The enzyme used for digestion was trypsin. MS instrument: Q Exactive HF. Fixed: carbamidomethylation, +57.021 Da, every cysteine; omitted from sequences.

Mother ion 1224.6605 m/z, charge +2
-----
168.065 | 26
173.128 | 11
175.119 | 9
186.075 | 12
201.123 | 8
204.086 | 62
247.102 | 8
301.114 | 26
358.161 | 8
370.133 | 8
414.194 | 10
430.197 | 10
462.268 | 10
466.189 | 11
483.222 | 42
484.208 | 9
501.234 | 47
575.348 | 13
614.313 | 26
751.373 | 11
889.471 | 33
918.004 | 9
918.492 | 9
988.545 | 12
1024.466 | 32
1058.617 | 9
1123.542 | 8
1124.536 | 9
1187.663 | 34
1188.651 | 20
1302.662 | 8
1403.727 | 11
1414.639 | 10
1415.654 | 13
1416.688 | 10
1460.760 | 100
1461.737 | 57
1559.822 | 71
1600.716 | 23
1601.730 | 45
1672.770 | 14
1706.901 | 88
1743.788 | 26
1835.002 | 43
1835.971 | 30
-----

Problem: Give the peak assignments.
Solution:
175.12: y1 +R
462.27: y4 +LSS
575.35: y5 +I
1058.62: y10
1187.66: y11 +E
1403.73: y13 +TD
1460.76: y14 +G
1559.82: y15 +V
1706.90: y16 +F
1835.00: y17 +K
918.00: y17²⁺
201.12: b2 +SI
430.20: b4 +ND
501.23: b5 +A
614.31: b6 +I
889.47: b8 +KF
988.55: b9 +V
483.22: b5-H2O
484.21: b5-NH3
751.37: b15-NH3²⁺
173.13: a2
301.11: internal NDA

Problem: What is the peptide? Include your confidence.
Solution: {"SINDAIKFVGTDEGALIEILSSR": "90%"}